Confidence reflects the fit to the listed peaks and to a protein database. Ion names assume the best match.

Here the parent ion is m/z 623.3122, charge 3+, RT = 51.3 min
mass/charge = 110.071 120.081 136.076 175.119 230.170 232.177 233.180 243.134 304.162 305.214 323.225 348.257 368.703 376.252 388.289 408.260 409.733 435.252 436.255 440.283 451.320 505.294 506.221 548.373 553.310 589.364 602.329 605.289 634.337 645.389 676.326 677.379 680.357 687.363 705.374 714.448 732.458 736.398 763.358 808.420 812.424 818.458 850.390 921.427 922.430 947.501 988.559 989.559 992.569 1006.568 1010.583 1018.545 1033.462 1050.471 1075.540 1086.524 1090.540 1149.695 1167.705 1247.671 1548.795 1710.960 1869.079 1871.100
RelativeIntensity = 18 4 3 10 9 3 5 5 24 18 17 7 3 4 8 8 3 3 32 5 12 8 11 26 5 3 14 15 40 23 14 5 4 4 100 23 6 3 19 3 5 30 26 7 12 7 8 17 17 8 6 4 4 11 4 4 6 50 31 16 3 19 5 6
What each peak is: {"y_1": 175.119, "y_2": 304.162, "y_4": 506.221, "y_5": 605.289, "y_6": 676.326, "y_7": 763.358, "y_8": 850.390, "y_9": 921.427, "y_10": 1050.471, "b_1": 376.252, "b_2": 505.294, "b_3": 634.337, "b_4": 705.374, "b_5": 818.458, "b_6": 947.501, "b_7": 1018.545, "b_4-H2O": 687.363, "a_1": 348.257, "a_4": 677.379, "int. LE": 243.134, "tag ion": 305.214}
Top candidate: (tmtpro)-AEEALEASSAVSDER
Confidence: firm, 99%
Alternatives: none found
Theoretical neutral mass: 1866.9132 Da | Matched intensity: 45% | Backbone bonds with an ion: 13 of 14 | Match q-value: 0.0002 | Source protein: PAXIP1-associated glutamate-rich protein 1 (Pagr1, Q5M865) | Protein positions: 64-78 | Protein's organism: Rattus norvegicus | Residues whose order the peaks leave open: S12-D13

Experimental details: Taxonomy: Rattus norvegicus. Conditions of this sample: material: hippocampus; time: aged (70 weeks old at start); tmt mix: ethanol gavage and water gavage rats; fraction: 1. Digestion enzyme: trypsin. MS/MS acquired on Q Exactive HF.